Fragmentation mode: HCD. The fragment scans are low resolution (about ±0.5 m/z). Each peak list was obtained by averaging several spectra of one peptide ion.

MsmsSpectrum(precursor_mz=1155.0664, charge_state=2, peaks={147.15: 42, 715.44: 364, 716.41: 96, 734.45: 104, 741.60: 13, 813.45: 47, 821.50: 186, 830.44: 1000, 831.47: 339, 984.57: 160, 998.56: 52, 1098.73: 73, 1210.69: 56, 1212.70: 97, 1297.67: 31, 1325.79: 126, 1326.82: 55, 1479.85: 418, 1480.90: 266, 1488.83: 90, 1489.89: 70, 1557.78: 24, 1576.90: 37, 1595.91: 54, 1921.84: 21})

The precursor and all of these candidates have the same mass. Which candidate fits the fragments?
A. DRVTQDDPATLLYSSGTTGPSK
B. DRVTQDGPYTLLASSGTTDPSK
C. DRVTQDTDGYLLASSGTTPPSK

Answer: A, DRVTQDDPATLLYSSGTTGPSK.

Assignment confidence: 0.99
Interpreted peaks: 147.15 (y1); 734.45 (y8); 821.50 (y9); 984.57 (y10); 1210.69 (y12); 1479.85 (y15); 715.44 (b6); 830.44 (b7); 998.56 (b9); 1212.70 (b11); 1325.79 (b12); 1488.83 (b13); 1576.90 (y16-H2O); 813.45 (b7-NH3); 1557.78 (b14-H2O); 1297.67 (a12); 831.47 (b7 M+1); 1326.82 (b12 M+1); 1480.90 (y15 M+1); 1489.89 (b13 M+1)